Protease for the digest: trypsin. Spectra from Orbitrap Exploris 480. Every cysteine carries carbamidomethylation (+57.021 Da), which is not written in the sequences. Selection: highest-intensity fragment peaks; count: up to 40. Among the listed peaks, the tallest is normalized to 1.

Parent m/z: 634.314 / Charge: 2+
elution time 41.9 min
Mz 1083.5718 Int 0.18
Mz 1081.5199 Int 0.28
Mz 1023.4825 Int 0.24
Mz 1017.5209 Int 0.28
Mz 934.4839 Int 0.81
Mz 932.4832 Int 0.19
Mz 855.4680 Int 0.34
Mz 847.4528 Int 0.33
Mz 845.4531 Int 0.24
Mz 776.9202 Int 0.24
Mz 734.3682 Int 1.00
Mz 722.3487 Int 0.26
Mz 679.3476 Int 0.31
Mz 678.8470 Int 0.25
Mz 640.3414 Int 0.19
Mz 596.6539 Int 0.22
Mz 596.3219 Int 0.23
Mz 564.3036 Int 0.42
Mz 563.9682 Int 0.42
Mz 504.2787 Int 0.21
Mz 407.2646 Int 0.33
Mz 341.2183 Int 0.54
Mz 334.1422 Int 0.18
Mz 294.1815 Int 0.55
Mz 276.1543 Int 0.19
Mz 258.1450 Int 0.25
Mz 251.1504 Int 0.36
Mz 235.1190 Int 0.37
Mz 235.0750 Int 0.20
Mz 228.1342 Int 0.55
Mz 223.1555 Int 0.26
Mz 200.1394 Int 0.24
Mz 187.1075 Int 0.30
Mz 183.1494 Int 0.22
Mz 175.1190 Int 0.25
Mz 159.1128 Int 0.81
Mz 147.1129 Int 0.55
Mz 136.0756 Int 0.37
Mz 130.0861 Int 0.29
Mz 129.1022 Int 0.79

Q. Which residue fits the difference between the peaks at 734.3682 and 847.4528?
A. The match is leucine or isoleucine (L/I): gap 113.0846, residue mass 113.0841.

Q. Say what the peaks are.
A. 175.1190 is y1; 504.2787 is y4; 734.3682 is y6; 847.4528 is y7; 934.4839 is y8; 1081.5199 is y9; 187.1075 is b2; 334.1422 is b3; 1017.5209 is y9-64; 159.1128 is a2

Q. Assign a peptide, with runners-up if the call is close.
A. SVM(+15.99)SLTESELR
Match probability: 0.99
Close rivals: none found

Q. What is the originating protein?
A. LRRCT domain-containing protein (LOC127367924, A0A8C4H426), residues 319 to 329.